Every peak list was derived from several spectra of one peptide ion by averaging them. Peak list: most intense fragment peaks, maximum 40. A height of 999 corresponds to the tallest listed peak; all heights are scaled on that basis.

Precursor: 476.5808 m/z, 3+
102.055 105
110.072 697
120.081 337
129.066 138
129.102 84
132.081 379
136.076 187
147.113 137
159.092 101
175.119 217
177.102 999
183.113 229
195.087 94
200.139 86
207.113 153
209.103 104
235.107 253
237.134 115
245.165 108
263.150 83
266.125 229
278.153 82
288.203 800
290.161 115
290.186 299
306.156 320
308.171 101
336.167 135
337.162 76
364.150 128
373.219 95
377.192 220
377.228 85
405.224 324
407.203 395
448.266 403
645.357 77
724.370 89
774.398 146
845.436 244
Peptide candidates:
1. FLAGH(cam)AEELDLR (confidence 0.65)
2. (cam)-FLAGHAEELDLR (confidence 0.25)
The fragments leave the site open.
Species: Escherichia coli
What each peak is under the best match:
102.055 105 E immonium
110.072 697 H immonium
120.081 337 F immonium
129.066 138 unknown
129.102 84 unknown
132.081 379 unknown
136.076 187 unknown
147.113 137 unknown
159.092 101 unknown
175.119 217 y1
177.102 999 unknown
183.113 229 unknown
195.087 94 unknown
200.139 86 unknown
207.113 153 unknown
209.103 104 unknown
235.107 253 unknown
237.134 115 unknown
245.165 108 unknown
263.150 83 unknown
266.125 229 unknown
278.153 82 unknown
288.203 800 y2
290.161 115 unknown
290.186 299 unknown
306.156 320 unknown
308.171 101 unknown
336.167 135 unknown
337.162 76 unknown
364.150 128 unknown
373.219 95 unknown
377.192 220 unknown
377.228 85 unknown
405.224 324 unknown
407.203 395 unknown
448.266 403 unknown
645.357 77 y5
724.370 89 unknown
774.398 146 y6
845.436 244 y7

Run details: Sampled organism(s): Escherichia coli. Precursor fragmentation: HCD.